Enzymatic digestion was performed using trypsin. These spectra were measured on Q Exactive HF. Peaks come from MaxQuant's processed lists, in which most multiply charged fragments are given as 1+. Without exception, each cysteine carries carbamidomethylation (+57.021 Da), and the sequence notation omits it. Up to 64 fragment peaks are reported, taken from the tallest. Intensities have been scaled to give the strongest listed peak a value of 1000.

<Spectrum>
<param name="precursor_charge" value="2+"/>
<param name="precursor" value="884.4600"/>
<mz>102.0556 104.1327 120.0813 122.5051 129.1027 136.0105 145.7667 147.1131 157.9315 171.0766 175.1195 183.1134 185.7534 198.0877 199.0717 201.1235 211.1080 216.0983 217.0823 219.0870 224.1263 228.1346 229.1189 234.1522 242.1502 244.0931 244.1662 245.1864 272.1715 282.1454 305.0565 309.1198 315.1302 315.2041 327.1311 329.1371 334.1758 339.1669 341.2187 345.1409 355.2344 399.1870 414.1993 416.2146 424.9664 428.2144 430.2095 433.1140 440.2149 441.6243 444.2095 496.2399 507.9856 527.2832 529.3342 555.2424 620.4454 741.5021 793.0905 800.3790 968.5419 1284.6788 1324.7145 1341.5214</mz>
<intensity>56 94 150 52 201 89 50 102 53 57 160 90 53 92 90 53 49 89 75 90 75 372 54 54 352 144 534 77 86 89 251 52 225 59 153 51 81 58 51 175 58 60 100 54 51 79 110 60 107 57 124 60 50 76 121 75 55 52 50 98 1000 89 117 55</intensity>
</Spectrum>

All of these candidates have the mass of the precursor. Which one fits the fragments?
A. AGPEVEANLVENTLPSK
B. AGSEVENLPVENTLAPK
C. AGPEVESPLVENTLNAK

Candidate B.

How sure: almost certain, 99%
Identified fragments:
* 102.0556 = immonium E
* 129.1027 = y1-H2O
* 147.1131 = y1
* 198.0877 = b3-H2O
* 216.0983 = b3
* 244.1662 = y2
* 315.2041 = y3
* 327.1311 = b4-H2O
* 345.1409 = b4
* 416.2146 = a5
* 440.2149 = int PVEN
* 444.2095 = b5
* 529.3342 = y5
* 555.2424 = b6-H2O
* 800.3790 = b8
* 968.5419 = y9
* 1324.7145 = y12